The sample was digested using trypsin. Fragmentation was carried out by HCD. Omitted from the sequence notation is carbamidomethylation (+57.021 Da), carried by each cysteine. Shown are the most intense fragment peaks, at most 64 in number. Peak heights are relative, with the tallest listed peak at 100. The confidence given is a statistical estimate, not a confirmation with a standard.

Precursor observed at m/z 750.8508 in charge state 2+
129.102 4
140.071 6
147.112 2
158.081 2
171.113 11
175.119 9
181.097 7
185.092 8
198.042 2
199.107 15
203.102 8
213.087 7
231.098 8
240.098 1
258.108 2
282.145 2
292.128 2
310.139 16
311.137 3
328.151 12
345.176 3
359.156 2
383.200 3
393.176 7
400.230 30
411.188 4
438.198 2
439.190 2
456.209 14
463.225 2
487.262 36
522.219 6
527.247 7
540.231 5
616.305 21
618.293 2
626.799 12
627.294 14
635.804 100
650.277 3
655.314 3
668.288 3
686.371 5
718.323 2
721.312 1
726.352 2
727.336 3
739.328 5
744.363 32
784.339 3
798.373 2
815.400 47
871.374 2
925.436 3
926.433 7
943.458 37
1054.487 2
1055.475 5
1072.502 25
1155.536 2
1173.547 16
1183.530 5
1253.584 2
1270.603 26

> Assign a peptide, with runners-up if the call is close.
1. ETPTEQAQESPQR (prob. 0.99)

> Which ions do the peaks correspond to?
171.113,internal TP-CO
175.119,y1
181.097,internal TP-H2O
185.092,internal SP
199.107,internal TP
203.102,a2
213.087,b2-H2O
231.098,b2
240.098,internal EQ-H2O
258.108,internal EQ
310.139,b3-H2O
328.151,b3
359.156,internal TEQ
383.200,y3-NH3
400.230,y3
411.188,b4-H2O
456.209,internal PTEQ
463.225,y8-H2O 2+
487.262,y4
527.247,internal PTEQA
540.231,b5-H2O
616.305,y5
626.799,y11-H2O 2+
627.294,y11-NH3 2+
635.804,y11 2+
668.288,b6-H2O
726.352,y6-H2O
727.336,y6-NH3
739.328,b7-H2O
744.363,y6
798.373,y7-NH3
815.400,y7
926.433,y8-NH3
943.458,y8
1054.487,y9-H2O
1055.475,y9-NH3
1072.502,y9
1155.536,y10-H2O
1173.547,y10
1253.584,y11-NH3
1270.603,y11

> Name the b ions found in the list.
b2 and b3.

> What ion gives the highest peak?
m/z 635.804 = y11 2+; the last 11 residues (PTEQAQESPQR), charge 2+.

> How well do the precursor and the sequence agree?
The error is +1.2 ppm relative to the theoretical m/z of 750.8499.